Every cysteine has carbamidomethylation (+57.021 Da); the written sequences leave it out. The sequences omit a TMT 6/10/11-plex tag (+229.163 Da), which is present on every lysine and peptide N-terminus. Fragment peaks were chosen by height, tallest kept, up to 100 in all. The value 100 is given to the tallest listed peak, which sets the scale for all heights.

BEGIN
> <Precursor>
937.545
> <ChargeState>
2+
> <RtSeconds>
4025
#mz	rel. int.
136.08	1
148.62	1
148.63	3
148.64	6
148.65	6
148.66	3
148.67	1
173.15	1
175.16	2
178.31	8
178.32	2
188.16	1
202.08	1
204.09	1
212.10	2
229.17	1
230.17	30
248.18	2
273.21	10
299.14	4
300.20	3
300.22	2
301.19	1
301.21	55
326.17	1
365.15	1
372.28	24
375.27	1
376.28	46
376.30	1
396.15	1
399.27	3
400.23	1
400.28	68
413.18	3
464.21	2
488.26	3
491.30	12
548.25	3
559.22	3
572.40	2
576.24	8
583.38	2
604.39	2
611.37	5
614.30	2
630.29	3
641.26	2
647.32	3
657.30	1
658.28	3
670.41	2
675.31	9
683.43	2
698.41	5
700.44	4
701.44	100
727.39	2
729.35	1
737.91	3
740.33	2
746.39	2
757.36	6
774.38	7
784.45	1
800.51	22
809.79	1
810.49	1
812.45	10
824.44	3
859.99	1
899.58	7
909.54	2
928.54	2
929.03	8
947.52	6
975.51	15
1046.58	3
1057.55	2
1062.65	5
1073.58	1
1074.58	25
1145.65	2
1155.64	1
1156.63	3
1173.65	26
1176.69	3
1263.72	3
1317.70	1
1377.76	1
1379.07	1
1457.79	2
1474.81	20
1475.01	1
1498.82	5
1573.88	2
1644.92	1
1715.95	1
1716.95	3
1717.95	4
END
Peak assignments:
376.28,y1 +K
491.30,y2 +D
604.39,y3 +I
701.44,y4 +P
800.51,y5 +V
899.58,y6 +V
1062.65,y7 +Y
1176.69,y8 +N
1263.72,y9 +S
1377.76,y10 +N
1474.81,y11 +P
737.91,y11(2+)
1573.88,y12 +V
301.21,b1 +A
400.28,b2 +V
611.37,b4 +PN
698.41,b5 +S
812.45,b6 +N
975.51,b7 +Y
1074.58,b8 +V
1173.65,b9 +V
1498.82,b12 +PID
683.43,y4-H2O
1457.79,y11-NH3
1057.55,b8-NH3
1155.64,b9-H2O
1156.63,b9-NH3
273.21,a1
372.28,a2
583.38,a4
670.41,a5
784.45,a6
947.52,a7
1046.58,a8
928.54,precursor-H2O(2+)
929.03,precursor-NH3(2+)
202.08,int(NS)
212.10,int(PN)
299.14,int(PNS)
326.17,int(PID)
365.15,int(SNY)
413.18,int(PNSN)
464.21,int(SNYV)
576.24,int(PNSNY)
675.31,int(PNSNYV)
136.08,imm. Y
230.17,cleaved tag
Top hit: AVPNSNYVVPIDK
ID confidence: confident, 99%
Next best: none
Mods: only the fixed ones
Theoretical neutral mass: 1873.0715 Da
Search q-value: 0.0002
Precursor neutral mass: 1873.075 Da

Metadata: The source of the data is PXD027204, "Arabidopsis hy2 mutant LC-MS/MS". Source organism: Arabidopsis thaliana. Sample conditions: strain: Col-4; material: seedlings; genotype: wild type; medium: half-strength Murashige and Skoog, 1% sucrose, agar; fraction: 5. The digestion used trypsin. The instrument was Orbitrap Fusion Lumos, and the fragmentation method was HCD.